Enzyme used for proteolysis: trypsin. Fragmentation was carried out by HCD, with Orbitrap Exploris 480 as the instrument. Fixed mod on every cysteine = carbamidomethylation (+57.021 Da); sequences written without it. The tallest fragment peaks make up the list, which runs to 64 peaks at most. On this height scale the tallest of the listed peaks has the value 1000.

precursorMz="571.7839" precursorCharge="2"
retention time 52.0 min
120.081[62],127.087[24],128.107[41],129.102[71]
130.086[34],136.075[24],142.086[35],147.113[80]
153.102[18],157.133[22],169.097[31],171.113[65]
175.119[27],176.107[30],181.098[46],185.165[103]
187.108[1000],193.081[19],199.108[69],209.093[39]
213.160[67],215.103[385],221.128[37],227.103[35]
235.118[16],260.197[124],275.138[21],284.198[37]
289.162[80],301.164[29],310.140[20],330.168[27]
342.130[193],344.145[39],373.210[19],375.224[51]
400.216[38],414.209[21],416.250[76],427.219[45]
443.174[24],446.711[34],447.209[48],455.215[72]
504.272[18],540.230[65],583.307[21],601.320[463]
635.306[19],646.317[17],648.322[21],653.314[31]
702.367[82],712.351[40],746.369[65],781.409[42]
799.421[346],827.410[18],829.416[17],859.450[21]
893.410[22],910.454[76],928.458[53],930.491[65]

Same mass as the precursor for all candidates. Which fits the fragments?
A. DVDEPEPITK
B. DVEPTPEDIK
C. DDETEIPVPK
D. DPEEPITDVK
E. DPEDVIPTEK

B, peptide DVEPTPEDIK. b and y ions matched to peaks: 3 for A, 12 for B, 1 for C, 3 for D and 3 for E.

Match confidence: almost certain
Identified fragments: [(187.11, "a2"), (601.32, "y5"), (215.10, "b2"), (799.42, "y7"), (342.13, "PED internal"), (260.20, "y2"), (702.37, "y6"), (147.11, "y1"), (910.45, "y8-H2O"), (455.22, "PEDI internal"), (129.10, "y1-H2O"), (199.11, "PT internal"), (540.23, "PTPED internal"), (171.11, "PT-CO internal"), (928.46, "y8"), (375.22, "y3"), (181.10, "PT-H2O internal"), (427.22, "VEPT internal"), (781.41, "y7-H2O"), (344.15, "b3"), (209.09, "EP-H2O internal"), (400.22, "y7^2+"), (227.10, "EP internal"), (130.09, "y1-NH3"), (653.31, "PTPEDI internal"), (301.16, "y5^2+"), (443.17, "TPED internal"), (583.31, "y5-H2O"), (504.27, "y4")]